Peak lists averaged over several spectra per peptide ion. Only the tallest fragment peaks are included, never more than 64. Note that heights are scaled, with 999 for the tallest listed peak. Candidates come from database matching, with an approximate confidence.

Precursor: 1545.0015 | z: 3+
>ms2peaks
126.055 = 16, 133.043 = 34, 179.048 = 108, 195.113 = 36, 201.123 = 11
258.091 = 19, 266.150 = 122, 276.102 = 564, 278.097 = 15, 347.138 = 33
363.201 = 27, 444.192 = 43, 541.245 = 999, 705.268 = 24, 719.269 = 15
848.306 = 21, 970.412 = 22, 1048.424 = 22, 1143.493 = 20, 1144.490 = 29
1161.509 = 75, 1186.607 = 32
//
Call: SLLESEDC[Carbamidomethyl]NLPSNPC[Carbamidomethyl]ATTNAC[Carbamidomethyl]SKPIGPC[Carbamidomethyl]LSNPC[Carbamidomethyl]TSC[Carbamidomethyl]VPPAPC[Carbamidomethyl]
Chance of being right: 60%
Next best: anything else (confidence 40%)
Identified fragments: 133.043 imm(C(cam)) | 179.048 y(1) | 195.113 internal-PP | 201.123 b(2) | 258.091 y(2)-H2O | 266.150 internal-PPA | 276.102 y(2) | 347.138 y(3) | 363.201 internal-PPAP | 444.192 y(4) | 541.245 y(5) | 705.268 internal-PC[Carbamidomethyl]TSC[Carbamidomethyl]V | 970.412 y(9)-H2O | 1048.424 b(9) | 1143.493 b(10)-H2O | 1144.490 b(10)-NH3 | 1161.509 b(10)

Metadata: Derived from Homo sapiens. The experiment used HCD for fragmentation.